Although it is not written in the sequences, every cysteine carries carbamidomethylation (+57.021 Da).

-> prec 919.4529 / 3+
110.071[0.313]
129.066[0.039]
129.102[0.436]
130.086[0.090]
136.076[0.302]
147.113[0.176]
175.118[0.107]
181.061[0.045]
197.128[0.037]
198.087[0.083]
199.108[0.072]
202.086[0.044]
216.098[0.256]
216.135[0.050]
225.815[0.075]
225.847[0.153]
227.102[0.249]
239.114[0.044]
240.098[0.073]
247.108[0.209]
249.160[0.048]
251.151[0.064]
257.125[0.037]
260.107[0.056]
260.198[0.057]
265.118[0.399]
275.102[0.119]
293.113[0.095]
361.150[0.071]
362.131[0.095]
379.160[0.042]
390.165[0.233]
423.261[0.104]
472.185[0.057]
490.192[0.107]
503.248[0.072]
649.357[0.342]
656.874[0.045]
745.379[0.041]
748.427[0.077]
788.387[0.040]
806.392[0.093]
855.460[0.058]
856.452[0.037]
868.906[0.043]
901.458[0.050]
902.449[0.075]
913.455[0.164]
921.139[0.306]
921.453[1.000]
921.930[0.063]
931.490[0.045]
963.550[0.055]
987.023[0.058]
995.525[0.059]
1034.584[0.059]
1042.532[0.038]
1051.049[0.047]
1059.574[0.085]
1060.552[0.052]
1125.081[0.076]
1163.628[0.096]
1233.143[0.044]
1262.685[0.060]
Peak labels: {"147.113": "y1 +K", "260.198": "y2 +I", "423.261": "y3 +Y", "649.357": "y5 +PE", "748.427": "y6 +V", "963.550": "y8 +SK", "1034.584": "y9 +A", "1163.628": "y10 +E", "1262.685": "y11 +V", "931.490": "y16(2+)", "995.525": "y17(2+) +Q", "1059.574": "y18(2+) +Q", "1125.081": "y19(2+) +M", "293.113": "b2 +EY", "129.102": "y1-18", "130.086": "y1-17", "987.023": "y17-17(2+)", "1051.049": "y18-17(2+)", "275.102": "b2-18", "362.131": "b3-18", "490.192": "b4-18", "265.118": "a2", "913.455": "precursor-18(3+)", "361.150": "YSQ-18 internal", "379.160": "YSQ internal", "390.165": "PEY internal", "503.248": "PEYI internal", "136.076": "imm(Y)"}
Proposed sequence: EYSQMQQQNTQKVEASKVPEYIK
ID confidence: confident, 99%
Modified residues: none | Elemental formula: C119H190N32O41S | Theoretical neutral mass: 2755.3487 Da | Mass error: -4.3 ppm | Bonds covered: 14 of 22 | Protein match: PHD finger protein 10 (PHF10, Q8WUB8) | Position in protein: 179-201 | Taxon: Homo sapiens | Residues the ladder does not order: E1-Y2, S3-Q4, Q8-K12, S16-K17, P19-E20

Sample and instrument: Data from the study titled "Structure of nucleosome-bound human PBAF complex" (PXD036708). Species: Homo sapiens. Experimental condition: strain: Expi293F; material: purified recombinant PBAF complex bound to acetylated nucleosome; treatment: DSS cross-linking with ADP-BeF3. The digest was prepared with trypsin. Instrument used: Q Exactive. Fragmentation used: HCD.